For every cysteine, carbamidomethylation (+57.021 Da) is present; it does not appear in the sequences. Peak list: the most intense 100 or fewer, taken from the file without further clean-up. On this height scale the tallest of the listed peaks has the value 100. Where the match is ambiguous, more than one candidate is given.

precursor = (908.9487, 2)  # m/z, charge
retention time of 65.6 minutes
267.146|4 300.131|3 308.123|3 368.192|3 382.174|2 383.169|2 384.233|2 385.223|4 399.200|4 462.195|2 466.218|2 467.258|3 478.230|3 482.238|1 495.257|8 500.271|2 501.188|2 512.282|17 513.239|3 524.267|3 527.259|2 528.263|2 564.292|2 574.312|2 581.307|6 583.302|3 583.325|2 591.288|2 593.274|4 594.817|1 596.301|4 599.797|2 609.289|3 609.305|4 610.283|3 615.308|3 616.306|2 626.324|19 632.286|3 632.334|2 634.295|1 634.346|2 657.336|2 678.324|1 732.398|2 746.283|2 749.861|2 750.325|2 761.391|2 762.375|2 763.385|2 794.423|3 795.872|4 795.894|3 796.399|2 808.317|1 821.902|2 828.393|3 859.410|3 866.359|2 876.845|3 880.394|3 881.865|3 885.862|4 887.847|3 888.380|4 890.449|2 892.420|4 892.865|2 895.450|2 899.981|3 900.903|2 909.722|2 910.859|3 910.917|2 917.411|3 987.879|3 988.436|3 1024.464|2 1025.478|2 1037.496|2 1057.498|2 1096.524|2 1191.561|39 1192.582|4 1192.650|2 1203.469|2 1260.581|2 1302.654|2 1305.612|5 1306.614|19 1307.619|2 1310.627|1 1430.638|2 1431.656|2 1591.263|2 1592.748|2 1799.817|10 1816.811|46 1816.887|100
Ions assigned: 267.146 b3-H2O, 300.131 QGN internal, 382.174 b4-NH3, 399.200 b4, 495.257 b5-NH3, 512.282 b5, 609.305 b6-NH3, 615.308 y5-NH3, 616.306 y5-NH3 isotope, 626.324 b6, 632.334 y5, 761.391 y6, 794.423 b8, 859.410 y15++, 890.449 y7-H2O, 892.420 b9-NH3, 1191.561 y10, 1305.612 y11, 1816.887 parent
Shortlist: {"VQGNLNPADFENEITR": 0.99}
PTMs: none; Molecular formula: C77H121N23O28; Theoretical neutral mass: 1815.8751 Da; Mass error: +4.2 ppm; Share of listed intensity explained: 46%; Cleavages seen: 7 of 15; Precursor neutral mass: 1815.883 Da

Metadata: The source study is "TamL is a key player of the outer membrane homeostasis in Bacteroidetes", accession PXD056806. Sample origin: Flavobacterium johnsoniae. Recorded for this sample: medium: CYE medium. The proteins underwent trypsin digestion. Instrument: timsTOF Pro.